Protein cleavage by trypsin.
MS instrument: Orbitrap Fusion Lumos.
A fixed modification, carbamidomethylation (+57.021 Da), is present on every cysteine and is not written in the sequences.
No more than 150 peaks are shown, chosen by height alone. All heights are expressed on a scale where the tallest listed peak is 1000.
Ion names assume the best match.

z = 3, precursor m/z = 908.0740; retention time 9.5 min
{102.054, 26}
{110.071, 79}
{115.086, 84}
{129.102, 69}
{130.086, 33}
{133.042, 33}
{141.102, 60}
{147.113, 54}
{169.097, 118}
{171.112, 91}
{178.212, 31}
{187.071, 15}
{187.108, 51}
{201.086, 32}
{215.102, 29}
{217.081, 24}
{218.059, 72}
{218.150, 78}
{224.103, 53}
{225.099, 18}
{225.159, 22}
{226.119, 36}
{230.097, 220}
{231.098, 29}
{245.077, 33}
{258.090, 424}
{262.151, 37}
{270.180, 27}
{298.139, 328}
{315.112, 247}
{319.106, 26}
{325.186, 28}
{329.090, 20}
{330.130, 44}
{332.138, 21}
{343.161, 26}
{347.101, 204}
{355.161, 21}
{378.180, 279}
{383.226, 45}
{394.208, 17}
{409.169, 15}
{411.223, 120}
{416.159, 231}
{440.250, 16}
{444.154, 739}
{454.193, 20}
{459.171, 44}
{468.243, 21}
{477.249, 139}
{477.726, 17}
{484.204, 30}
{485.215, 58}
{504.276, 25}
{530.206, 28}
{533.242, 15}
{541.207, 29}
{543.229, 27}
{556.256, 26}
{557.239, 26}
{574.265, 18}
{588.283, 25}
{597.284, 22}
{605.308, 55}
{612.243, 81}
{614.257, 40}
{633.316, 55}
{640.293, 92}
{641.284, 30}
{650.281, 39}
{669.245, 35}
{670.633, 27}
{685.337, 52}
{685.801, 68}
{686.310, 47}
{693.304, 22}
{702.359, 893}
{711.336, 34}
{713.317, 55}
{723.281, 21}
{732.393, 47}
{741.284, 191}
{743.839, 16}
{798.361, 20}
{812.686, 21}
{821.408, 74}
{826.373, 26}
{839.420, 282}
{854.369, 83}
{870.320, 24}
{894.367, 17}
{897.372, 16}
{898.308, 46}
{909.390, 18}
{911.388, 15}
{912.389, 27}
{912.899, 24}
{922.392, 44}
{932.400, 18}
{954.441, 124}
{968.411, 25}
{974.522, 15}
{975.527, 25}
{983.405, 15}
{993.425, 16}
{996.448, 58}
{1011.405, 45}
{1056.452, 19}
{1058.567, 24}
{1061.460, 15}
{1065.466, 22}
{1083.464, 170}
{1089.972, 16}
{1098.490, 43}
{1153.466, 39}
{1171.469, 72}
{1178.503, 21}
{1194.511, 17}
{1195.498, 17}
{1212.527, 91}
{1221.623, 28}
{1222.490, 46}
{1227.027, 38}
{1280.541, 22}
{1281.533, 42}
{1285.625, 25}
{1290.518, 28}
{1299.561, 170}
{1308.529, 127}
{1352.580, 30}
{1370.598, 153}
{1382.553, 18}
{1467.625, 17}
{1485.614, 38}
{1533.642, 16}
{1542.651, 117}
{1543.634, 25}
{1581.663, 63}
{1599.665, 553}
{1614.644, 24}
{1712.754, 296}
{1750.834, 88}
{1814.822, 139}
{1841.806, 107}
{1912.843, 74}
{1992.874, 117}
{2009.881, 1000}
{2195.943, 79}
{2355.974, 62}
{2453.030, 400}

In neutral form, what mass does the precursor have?
With 1.00728 as the proton mass, (m/z − 1.00728) × 3 = 2721.200 Da.

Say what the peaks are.
y19 (2009.88); y6 (702.36); int PCGE (444.15); y15 (1599.67); int PC (258.09); y23 (2453.03); int EPA (298.14); y16 (1712.75); y7 (839.42); y3 (378.18); int PCG (315.11); int PC-28 (230.10); int CGE (347.10); y11 (1299.56); y12 (1370.60); y4 (477.25); y8 (954.44); int PAEL (411.22); int PA (169.10); y19-17 (1992.87); y14 (1542.65); y17 (1841.81); y10 (1212.53); b2 (171.11); int PCGEPA (612.24); imm H (110.07); y21 (2195.94); y2 (218.15); y18 (1912.84); int CG (218.06); y1-18 (129.10); y12^2 (685.80); y15-18 (1581.66); y22 (2355.97); int PA-28 (141.10); y19-18^2 (996.45); int PQVC (485.22); y5 (605.31); y1 (147.11); y6-17 (685.34); y11^2 (650.28); y13 (1485.61); y23^2 (1227.03); int PQ (226.12); int ED (245.08); y1-17 (130.09); imm C(cam) (133.04); int AE (201.09); y11-18^2 (641.28); y12-18 (1352.58); int PCGEP (541.21); int PC-28+i (231.10); int PQV (325.19); y17-18^2 (912.39); b3 (270.18); imm E (102.05); int PQVCA (556.26); int LGGD (343.16); y5-17 (588.28); int SE (217.08); y9-18 (1065.47); int GEPA (355.16); y22^2 (1178.50); int PAELG (468.24); int CGE-18 (329.09); y10-18 (1194.51); y8^2 (477.73); y13-18 (1467.63); y10-17 (1195.50); y21-17^2 (1089.97); y9-18^2 (533.24); y20-17^2 (1061.46); int GE (187.07)

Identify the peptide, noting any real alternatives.
LGVPCGEPAELGGDASEEDHPQVCAK, 99%

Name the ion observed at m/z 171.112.
That's b2 at m/z 171.112, in other words the first 2 residues (LG), charge 1+.

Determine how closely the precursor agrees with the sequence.
The calculated m/z comes out at 908.0743, for an error of -0.3 ppm.

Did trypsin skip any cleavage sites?
There are none.

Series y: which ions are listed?
y1, y2, y3, y4, y5, y6, y7, y8, y10, y11, y12, y13, y14, y15, y16, y17, y18, y19, y21, y22 and y23.